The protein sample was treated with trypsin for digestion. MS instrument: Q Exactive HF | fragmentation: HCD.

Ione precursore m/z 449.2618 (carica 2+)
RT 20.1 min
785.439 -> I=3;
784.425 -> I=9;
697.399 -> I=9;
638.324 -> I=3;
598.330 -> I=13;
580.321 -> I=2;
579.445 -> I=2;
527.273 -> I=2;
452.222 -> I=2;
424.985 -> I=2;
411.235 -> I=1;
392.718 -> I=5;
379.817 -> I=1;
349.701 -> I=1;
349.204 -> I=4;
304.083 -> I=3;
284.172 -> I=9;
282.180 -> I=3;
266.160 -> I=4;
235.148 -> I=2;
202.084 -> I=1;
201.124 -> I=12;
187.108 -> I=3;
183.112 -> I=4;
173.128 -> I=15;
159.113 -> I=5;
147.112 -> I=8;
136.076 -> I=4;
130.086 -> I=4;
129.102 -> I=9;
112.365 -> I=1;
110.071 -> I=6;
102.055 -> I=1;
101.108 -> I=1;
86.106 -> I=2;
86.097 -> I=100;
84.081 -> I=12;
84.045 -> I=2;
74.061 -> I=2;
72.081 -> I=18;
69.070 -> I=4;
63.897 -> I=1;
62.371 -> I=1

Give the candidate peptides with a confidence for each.
ISVSNLHK
Certainty: confident, 98%
Also possible: none

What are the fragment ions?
[(147.112, "y1"), (284.172, "y2"), (598.330, "y5"), (697.399, "y6"), (349.204, "y6++"), (784.425, "y7"), (392.718, "y7++"), (201.124, "b2"), (129.102, "y1-H2O"), (130.086, "y1-NH3"), (266.160, "y2-H2O"), (580.321, "y5-H2O"), (183.112, "b2-H2O"), (282.180, "b3-H2O"), (173.128, "a2"), (159.113, "int. SV-CO"), (187.108, "int. SV"), (202.084, "int. SN"), (452.222, "int. SNLH"), (72.081, "imm. V"), (84.081, "imm. K-NH3"), (86.097, "imm. L/I"), (101.108, "imm. K"), (110.071, "imm. H")]